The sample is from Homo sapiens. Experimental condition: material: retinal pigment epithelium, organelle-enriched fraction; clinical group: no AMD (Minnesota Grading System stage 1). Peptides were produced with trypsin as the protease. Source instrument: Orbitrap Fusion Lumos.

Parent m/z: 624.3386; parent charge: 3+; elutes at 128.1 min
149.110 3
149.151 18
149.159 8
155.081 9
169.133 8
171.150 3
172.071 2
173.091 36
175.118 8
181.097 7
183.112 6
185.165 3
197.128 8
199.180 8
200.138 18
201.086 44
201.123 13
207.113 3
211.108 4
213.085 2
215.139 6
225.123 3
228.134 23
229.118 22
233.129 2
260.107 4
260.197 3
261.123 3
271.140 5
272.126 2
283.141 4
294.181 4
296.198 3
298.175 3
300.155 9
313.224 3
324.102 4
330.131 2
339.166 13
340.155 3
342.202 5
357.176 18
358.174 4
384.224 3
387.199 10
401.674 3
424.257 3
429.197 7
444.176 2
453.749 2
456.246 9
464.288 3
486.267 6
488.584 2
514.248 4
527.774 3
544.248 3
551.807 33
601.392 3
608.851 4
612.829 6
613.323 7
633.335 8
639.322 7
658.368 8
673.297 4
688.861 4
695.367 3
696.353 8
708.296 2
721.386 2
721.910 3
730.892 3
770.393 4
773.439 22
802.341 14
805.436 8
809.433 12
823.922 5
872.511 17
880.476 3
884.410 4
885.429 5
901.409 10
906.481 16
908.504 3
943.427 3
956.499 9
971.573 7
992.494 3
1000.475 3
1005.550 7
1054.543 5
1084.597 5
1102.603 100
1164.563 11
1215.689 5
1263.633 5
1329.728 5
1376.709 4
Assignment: AEVEINIPVTFH(cam)GLFK, probability 0.75 or something else, probability 0.25
Neutral mass: 1869.994 Da
Peak assignments: y2 (294.181); y4 (464.288); y5 (658.368); y6 (805.436); y7 (906.481); y7++ (453.749); y8 (1005.550); y9 (1102.603); y9++ (551.807); y10 (1215.689); y11 (1329.728); y12++ (721.910); b2 (201.086); b3 (300.155); b4 (429.197); y9-H2O (1084.597); b12-H2O++ (695.367); a2 (173.091); internal PVT (298.175); internal EIN-H2O (339.166); internal VEI (342.202); internal EIN (357.176); internal NIPV (424.257); internal VEIN (456.246); internal PVTFH(cam) (639.322)